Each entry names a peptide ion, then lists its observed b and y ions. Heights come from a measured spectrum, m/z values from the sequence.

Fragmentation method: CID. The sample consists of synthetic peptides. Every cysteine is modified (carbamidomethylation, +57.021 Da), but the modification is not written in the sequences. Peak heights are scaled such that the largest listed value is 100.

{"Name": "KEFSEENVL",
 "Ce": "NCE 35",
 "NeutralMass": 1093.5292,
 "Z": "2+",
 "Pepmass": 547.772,
 "Mz": [231.1703, 258.1448, 311.1476, 345.2133, 375.6689, 405.2133, 432.6903, 474.2558, 482.2245, 492.2453, 603.2985, 621.2878, 690.3304, 750.3304, 837.3989, 864.3734, 963.4418, 966.4415],
 "ab": [2, 1, 1, 2, 1, 5, 9, 6, 100, 4, 1, 6, 3, 6, 2, 20, 41, 1],
 "annotation": ["y2", "b2", "b5^2", "y3", "b6^2", "b3", "b7^2", "y4", "b8^2", "b4", "y5", "b5", "y6", "b6", "y7", "b7", "b8", "y8"]}

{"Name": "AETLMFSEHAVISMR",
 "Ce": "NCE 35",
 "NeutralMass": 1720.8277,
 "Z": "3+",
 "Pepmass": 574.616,
 "Mz": [175.1190, 197.0994, 201.0870, 253.6414, 302.1347, 303.1756, 306.1594, 338.6942, 393.1915, 407.2236, 415.2187, 471.7449, 506.2755, 515.2609, 523.7342, 546.2592, 559.2527, 588.7952, 605.3439, 608.7870, 654.3154, 665.3290, 676.3810, 693.3276, 708.8450, 710.8574, 761.3812, 774.3653, 780.3597, 813.4399, 825.9025, 909.4022, 942.4825, 1029.5146, 1046.4612, 1117.4983, 1176.5830, 1216.5667, 1329.6508],
 "ab": [1, 1, 6, 1, 4, 1, 1, 1, 3, 6, 3, 4, 10, 12, 1, 8, 4, 32, 4, 8, 52, 2, 3, 3, 1, 27, 100, 1, 1, 1, 1, 1, 1, 1, 1, 1, 1, 1, 1],
 "annotation": ["y1", "y3^2", "b2", "y4^2", "b3", "y5^2", "y2", "y6^2", "y3", "y7^2", "b4", "y8^2", "y4", "y9^2", "b9^2", "b5", "b10^2", "y10^2", "y5", "b11^2", "y11^2", "b12^2", "y6", "b6", "b13^2", "y12^2", "y13^2", "b14^2", "b7", "y7", "y14^2", "b8", "y8", "y9", "b9", "b10", "y10", "b11", "b12"]}

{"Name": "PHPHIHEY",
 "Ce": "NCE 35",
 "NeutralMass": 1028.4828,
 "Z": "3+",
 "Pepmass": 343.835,
 "Mz": [182.0812, 235.1190, 281.1370, 291.6610, 311.1237, 332.1717, 349.6665, 360.1904, 398.1928, 424.7117, 448.1827, 466.7223, 469.2306, 561.2667, 582.3147, 698.3256, 795.3784],
 "ab": [29, 91, 6, 10, 21, 12, 1, 43, 100, 67, 5, 48, 6, 7, 6, 5, 2],
 "annotation": ["y1", "b2", "y4^2", "b5^2", "y2", "b3", "y5^2", "b6^2", "y6^2", "b7^2", "y3", "y7^2", "b4", "y4", "b5", "y5", "y6"]}

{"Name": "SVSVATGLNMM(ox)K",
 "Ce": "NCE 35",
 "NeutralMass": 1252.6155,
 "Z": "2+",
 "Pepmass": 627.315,
 "Mz": [187.1077, 274.1397, 294.1482, 355.1722, 373.2082, 425.1887, 441.2146, 444.2453, 490.7488, 534.2648, 539.2316, 545.2930, 602.3144, 652.3157, 709.3372, 715.3985, 810.3848, 829.4414, 881.4219, 960.4819, 980.4904, 1067.5223, 1107.5173],
 "ab": [10, 6, 8, 36, 9, 25, 7, 52, 2, 72, 72, 18, 5, 21, 74, 16, 100, 8, 95, 8, 15, 43, 21],
 "annotation": ["b2", "b3", "y2", "y6^2", "b4", "y3", "y8^2", "b5", "y9^2", "y10^2", "y4", "b6", "b7", "y5", "y6", "b8", "y7", "b9", "y8", "b10", "y9", "y10", "b11"]}

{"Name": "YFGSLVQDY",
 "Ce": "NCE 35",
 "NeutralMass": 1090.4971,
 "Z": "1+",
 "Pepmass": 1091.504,
 "Mz": [311.1390, 368.1605, 425.1667, 455.1925, 524.2351, 568.2766, 637.3192, 667.3450, 724.3512, 781.3727, 795.4036, 910.4305, 928.4411],
 "ab": [2, 5, 12, 1, 17, 23, 7, 52, 4, 18, 39, 100, 5],
 "annotation": ["b2", "b3", "y3", "b4", "y4", "b5", "y5", "b6", "y6", "y7", "b7", "b8", "y8"]}

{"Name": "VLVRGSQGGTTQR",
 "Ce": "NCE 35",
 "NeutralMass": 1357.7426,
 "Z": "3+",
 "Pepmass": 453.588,
 "Mz": [175.1190, 202.6162, 213.1598, 234.6683, 253.1401, 281.6508, 303.1775, 306.6950, 310.1616, 312.2282, 370.7243, 374.1908, 399.2350, 404.2252, 417.7068, 427.7458, 446.2176, 468.3293, 478.2696, 505.2729, 524.2681, 562.2944, 573.8024, 592.8228, 612.3828, 619.3158, 630.3444, 740.4413, 747.3744, 797.4628, 834.4064, 854.4843, 891.4279, 955.5320],
 "ab": [1, 1, 20, 1, 1, 1, 1, 1, 1, 2, 10, 1, 2, 4, 1, 2, 1, 1, 2, 4, 3, 3, 100, 1, 2, 10, 12, 3, 1, 1, 1, 1, 1, 1],
 "annotation": ["y1", "y3^2", "b2", "b4^2", "y4^2", "y5^2", "y2", "b6^2", "y6^2", "b3", "b7^2", "y7^2", "b8^2", "y3", "y8^2", "b9^2", "y9^2", "b4", "b10^2", "y4", "y10^2", "y5", "y11^2", "b12^2", "b6", "y6", "y12^2", "b7", "y7", "b8", "y8", "b9", "y9", "b10"]}

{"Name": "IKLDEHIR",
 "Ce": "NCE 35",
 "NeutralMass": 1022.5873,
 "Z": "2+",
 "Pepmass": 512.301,
 "Mz": [175.1190, 242.1863, 288.2030, 300.1736, 335.1694, 355.2704, 368.7030, 425.2451, 425.2619, 455.7589, 470.2973, 554.3045, 599.3399, 669.3315, 736.3988, 782.4155, 849.4828, 910.5105],
 "ab": [14, 22, 4, 3, 4, 9, 7, 17, 17, 50, 30, 22, 8, 27, 6, 100, 17, 2],
 "annotation": ["y1", "b2", "y2", "b5^2", "y5^2", "b3", "b6^2", "b7^2", "y3", "y7^2", "b4", "y4", "b5", "y5", "b6", "y6", "b7", "y7"]}

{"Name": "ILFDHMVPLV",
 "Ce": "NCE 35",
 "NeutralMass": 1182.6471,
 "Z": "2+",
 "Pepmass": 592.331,
 "Mz": [227.1754, 231.1703, 328.2231, 348.1991, 374.2438, 379.1887, 427.2915, 477.2493, 479.2468, 489.2708, 533.7913, 558.3320, 626.3297, 695.3909, 757.3702, 810.4178, 856.4386, 953.4913, 957.4863, 1066.5754],
 "ab": [19, 6, 63, 3, 3, 7, 100, 7, 24, 4, 87, 4, 3, 5, 4, 6, 85, 5, 36, 10],
 "annotation": ["b2", "y2", "y3", "y6^2", "b3", "b6^2", "y4", "b8^2", "y8^2", "b4", "b9^2", "y5", "b5", "y6", "b6", "y7", "b7", "b8", "y8", "b9"]}

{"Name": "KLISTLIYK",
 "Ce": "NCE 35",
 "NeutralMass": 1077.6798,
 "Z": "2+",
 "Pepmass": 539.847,
 "Mz": [242.1863, 268.6758, 272.1787, 310.1761, 319.1996, 355.2704, 362.7156, 385.2627, 419.2577, 423.2602, 442.3024, 466.7944, 475.7997, 536.3442, 543.3501, 637.3920, 656.4341, 724.4240, 769.5182, 837.5081, 932.5815, 950.5921],
 "ab": [9, 1, 1, 18, 1, 8, 1, 1, 1, 5, 2, 1, 1, 1, 1, 7, 5, 46, 19, 100, 14, 81],
 "annotation": ["b2", "y4^2", "b5^2", "y2", "y5^2", "b3", "y6^2", "b7^2", "y7^2", "y3", "b4", "b8^2", "y8^2", "y4", "b5", "y5", "b6", "y6", "b7", "y7", "b8", "y8"]}